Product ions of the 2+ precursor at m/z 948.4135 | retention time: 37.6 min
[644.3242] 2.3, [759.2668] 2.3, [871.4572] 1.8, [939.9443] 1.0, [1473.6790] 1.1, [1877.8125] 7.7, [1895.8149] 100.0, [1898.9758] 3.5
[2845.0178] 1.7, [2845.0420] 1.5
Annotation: y4+ (644.3242); y6+ +LN (871.4572); b7+ (759.2668); y11-NH3+ (1473.6790); p+ (1895.8149)
ID: ASC[+57.0215]SHTDHELNPWWR
Probability correct: 60%

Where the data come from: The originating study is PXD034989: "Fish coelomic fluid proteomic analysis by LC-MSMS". The peptides come from proteins digested with trypsin. Acquisition instrument: timsTOF Pro.